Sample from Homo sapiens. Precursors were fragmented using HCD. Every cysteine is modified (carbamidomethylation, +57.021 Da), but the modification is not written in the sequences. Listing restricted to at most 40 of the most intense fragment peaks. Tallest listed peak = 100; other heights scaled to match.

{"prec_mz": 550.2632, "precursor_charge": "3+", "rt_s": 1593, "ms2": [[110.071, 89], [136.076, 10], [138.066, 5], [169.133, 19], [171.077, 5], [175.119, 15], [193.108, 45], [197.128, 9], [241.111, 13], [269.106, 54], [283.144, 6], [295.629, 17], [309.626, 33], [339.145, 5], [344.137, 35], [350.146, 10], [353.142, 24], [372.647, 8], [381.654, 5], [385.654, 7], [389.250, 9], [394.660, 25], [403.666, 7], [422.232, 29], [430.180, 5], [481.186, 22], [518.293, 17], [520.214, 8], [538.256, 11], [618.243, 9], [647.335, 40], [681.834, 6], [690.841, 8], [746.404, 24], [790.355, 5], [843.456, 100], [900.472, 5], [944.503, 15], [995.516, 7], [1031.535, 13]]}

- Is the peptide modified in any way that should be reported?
  No modifications to list.

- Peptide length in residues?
  14 residues long.

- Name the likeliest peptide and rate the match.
  HMPDHSTPVEETLR
Probability correct: 99%

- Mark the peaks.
  175.119 y1
389.250 y3
518.293 y4
647.335 y5
746.404 y6
843.456 y7
422.232 y7^2
944.503 y8
1031.535 y9
690.841 y12^2
269.106 b2
481.186 b4
618.243 b5
309.626 b5^2
353.142 b6^2
403.666 b7^2
681.834 y12-18^2
344.137 b6-18^2
394.660 b7-18^2
241.111 a2
169.133 PV-28 internal
197.128 PV internal
350.146 PDH internal
110.071 H immonium

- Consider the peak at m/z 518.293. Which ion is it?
  The peak at m/z 518.293 comes from y4, that is, the last 4 residues (ETLR), charge 1+.

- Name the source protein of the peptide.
  Aldo-keto reductase family 7 member A3 (AKR7A3, O95154), residues 113 to 126.

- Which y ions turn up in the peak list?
  y1, y3, y4, y5, y6, y7, y8, y9 and y12.

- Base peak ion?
  The ion observed at m/z 843.456 is y7. It represents the last 7 residues (PVEETLR), charge 1+.